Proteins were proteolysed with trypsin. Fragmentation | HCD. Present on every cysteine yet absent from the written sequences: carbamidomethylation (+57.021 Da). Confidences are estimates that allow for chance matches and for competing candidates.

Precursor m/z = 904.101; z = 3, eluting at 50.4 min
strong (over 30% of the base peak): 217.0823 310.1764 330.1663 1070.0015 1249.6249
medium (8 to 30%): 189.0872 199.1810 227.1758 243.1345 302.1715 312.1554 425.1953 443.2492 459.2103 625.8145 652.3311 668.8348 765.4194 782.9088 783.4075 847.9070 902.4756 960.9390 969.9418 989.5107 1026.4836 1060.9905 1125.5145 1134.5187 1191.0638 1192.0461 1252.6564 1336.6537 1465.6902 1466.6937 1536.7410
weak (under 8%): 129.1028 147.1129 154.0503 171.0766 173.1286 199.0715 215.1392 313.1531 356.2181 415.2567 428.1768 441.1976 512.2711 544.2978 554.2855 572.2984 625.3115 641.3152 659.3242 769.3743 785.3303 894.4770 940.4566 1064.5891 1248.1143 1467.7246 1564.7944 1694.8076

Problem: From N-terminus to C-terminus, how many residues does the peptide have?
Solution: Residues: 25.

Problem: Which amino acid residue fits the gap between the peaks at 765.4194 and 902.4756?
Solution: The match is histidine (H): gap 137.0562, residue mass 137.0589.

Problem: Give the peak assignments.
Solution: 129.10 is y1-H2O; 147.11 is y1; 189.09 is a2; 199.07 is b2-H2O; 199.18 is internal-IL-CO; 215.14 is internal-EI-CO; 217.08 is b2; 227.18 is internal-IL; 243.13 is internal-EI; 302.17 is a3; 310.18 is y2; 312.16 is b3-H2O; 330.17 is b3; 356.22 is internal-EIL; 415.26 is a4; 443.25 is b4; 459.21 is internal-ESLQ[+0.9840]; 544.30 is a5; 554.29 is b5-H2O; 572.30 is b5; 625.31 is y11(2+); 625.81 is y11(2+) 13C; 641.32 is b6-H2O; 652.33 is y6; 659.32 is b6; 668.83 is y12(2+); 765.42 is y7; 847.91 is y16(2+); 902.48 is y8; 960.94 is y18-H2O(2+); 969.94 is y18(2+); 989.51 is y9; 1026.48 is y19(2+); 1060.99 is y20-H2O(2+); 1070.00 is y20(2+); 1125.51 is y21-H2O(2+); 1134.52 is y21(2+); 1191.06 is y22(2+); 1192.05 is b23-H2O(2+); 1249.62 is y11; 1336.65 is y12; 1465.69 is y13; 1466.69 is y13 13C; 1536.74 is y14; 1694.81 is y16

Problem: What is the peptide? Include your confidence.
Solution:
1) SEILESLQ[+0.9840]DGTAESPYSHLGGIDYK [secure]

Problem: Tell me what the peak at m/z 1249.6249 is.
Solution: The ion y11 gives the peak at m/z 1249.6249; it corresponds to the last 11 residues (PYSHLGGIDYK), charge 1+.

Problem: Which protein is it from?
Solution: Ras-related protein Rab-40A-like (RAB40AL, P0C0E4), residues 28 to 52.